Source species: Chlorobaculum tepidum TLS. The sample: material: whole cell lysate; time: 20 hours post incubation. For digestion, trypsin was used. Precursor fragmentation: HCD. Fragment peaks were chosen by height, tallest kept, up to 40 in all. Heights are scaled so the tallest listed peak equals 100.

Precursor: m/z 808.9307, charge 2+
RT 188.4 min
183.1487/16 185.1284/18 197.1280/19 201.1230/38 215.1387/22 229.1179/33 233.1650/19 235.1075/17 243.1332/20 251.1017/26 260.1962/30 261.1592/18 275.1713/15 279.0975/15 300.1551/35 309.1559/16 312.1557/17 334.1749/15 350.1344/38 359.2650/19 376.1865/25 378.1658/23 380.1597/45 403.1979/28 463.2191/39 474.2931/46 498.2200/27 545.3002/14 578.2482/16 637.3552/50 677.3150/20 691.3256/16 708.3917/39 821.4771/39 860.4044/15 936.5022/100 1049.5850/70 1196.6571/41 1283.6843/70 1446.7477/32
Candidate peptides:
1) AVYSFLDLAYDVLK (near certain)
Molecular formula: C78H117N15O22
Calculated monoisotopic mass: 1615.8498 Da
Precursor error: -1.8 ppm
Source protein: HTH HARE-type domain-containing protein (CT1399, Q8KCL6)
Organism: Chlorobaculum tepidum
Order taken from the database: A1-V2, L13-K14
Fragment assignments:
185.1284  LA internal
201.1230  LD-CO internal
229.1179  LD internal
233.1650  FL-CO internal
235.1075  SF internal
251.1017  YS internal
260.1962  y2
261.1592  FL internal
279.0975  YD internal
300.1551  DLA internal
334.1749  b3
350.1344  AYD internal
359.2650  y3
376.1865  FLD internal
378.1658  YDV internal
403.1979  b4-H2O
463.2191  SFLD internal
474.2931  y4
637.3552  y5
708.3917  y6
821.4771  y7
936.5022  y8
1049.5850  y9
1196.6571  y10
1283.6843  y11
1446.7477  y12